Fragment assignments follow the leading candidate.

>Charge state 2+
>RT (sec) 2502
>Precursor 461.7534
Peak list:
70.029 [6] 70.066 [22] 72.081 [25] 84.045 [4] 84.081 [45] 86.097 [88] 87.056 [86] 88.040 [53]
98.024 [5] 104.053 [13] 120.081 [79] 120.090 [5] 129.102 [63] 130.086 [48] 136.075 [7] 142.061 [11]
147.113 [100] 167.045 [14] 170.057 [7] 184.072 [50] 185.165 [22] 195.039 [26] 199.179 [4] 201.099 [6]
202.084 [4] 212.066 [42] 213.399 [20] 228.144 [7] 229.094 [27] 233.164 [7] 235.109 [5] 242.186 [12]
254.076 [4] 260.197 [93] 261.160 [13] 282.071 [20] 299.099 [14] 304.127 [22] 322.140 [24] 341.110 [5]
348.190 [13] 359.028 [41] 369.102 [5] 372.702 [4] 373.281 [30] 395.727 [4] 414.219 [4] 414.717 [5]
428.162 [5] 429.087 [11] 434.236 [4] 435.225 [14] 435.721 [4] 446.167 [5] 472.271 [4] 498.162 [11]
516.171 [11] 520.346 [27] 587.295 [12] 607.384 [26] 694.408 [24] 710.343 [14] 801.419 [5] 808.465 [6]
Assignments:
84.081,Imm-K-NH3
86.097,Imm-L/I
87.056,a1
120.081,Imm-F
129.102,y1-H2O
130.086,y1-NH3
147.113,y1
201.099,a2
212.066,b2-NH3
229.094,b2
233.164,internal FI-CO
235.109,internal SF
242.186,y2-H2O
260.197,y2
261.160,internal FI
299.099,b3-NH3
304.127,internal SSF-H2O
322.140,internal SSF
348.190,internal SFI
373.281,y3
395.727,y7-H2O²⁺
435.225,internal SSFI
520.346,y4
607.384,y5
694.408,y6
808.465,y7
Putative peptide: NNSSFILK - firm, 99%
Chemical formula: C41H67N11O13; Calculated monoisotopic mass: 921.4920 Da; Intensity explained: 66%; Backbone bonds with an ion: 7 of 7; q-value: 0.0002; Organism: Dreissena polymorpha; Order taken from the database: none

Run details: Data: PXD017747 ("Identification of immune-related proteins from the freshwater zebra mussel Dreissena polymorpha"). Origin (species): Dreissena polymorpha. For digestion, trypsin was used. Mass spectrometer used: Q Exactive HF.